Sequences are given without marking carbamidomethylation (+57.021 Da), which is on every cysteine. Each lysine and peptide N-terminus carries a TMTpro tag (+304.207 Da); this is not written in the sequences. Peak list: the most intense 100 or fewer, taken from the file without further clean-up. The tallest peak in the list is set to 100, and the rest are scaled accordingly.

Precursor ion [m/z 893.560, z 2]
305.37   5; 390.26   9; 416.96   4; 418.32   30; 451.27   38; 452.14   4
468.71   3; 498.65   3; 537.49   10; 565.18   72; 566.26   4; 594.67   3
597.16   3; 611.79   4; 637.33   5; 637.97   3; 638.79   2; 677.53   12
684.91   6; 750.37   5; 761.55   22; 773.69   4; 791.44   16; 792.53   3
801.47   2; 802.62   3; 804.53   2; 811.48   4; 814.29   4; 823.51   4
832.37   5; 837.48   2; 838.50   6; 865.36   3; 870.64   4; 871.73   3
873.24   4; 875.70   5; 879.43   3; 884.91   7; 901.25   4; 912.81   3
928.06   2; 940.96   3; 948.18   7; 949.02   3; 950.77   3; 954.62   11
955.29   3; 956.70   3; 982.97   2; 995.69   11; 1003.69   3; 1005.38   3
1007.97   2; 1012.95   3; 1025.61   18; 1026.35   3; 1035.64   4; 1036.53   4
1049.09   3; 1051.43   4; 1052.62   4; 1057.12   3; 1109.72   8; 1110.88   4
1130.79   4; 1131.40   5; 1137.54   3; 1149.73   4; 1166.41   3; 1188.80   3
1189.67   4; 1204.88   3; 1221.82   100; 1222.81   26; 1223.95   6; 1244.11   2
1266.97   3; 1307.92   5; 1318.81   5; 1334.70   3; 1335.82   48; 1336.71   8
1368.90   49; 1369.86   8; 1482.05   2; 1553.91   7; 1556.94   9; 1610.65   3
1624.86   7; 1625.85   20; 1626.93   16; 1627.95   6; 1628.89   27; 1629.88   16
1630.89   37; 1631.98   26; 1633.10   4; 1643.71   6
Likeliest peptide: LFPVAYNLIK [0.90]
Mods: only the fixed ones
Formula: C75[13C]14H142N14[15N]4O19
Monoisotopic mass: 1785.1050 Da
Observed mass: 1785.105 Da
Annotated peaks: 390.26 = a1, 418.32 = b1, 451.27 = y1, 452.14 = y1 isotope, 537.49 = a2, 677.53 = y3, 684.91 = y9++, 761.55 = b4, 791.44 = y4, 792.53 = y4 isotope, 804.53 = a5, 954.62 = y5, 995.69 = b6, 1025.61 = y6, 1109.72 = b7, 1110.88 = b7 isotope, 1221.82 = y8, 1318.81 = b9-NH3, 1335.82 = b9, 1336.71 = b9 isotope, 1368.90 = y9, 1369.86 = y9 isotope

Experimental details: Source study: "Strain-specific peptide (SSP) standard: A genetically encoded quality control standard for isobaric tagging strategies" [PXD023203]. Derived from Mus musculus. Conditions of this sample: material: liver; mixed channels: liver from 8 mouse strains (129S1/SvImJ, A/J, C57BL/6J, CAST/EiJ, NOD/ShiLtJ, NZO/HlLtJ, PWK/PhJ, WSB/EiJ). Digestion was done with trypsin. Mass spectrometer: Orbitrap Eclipse. Fragmentation method: CID. The fragment scans are low resolution (about ±0.5 m/z).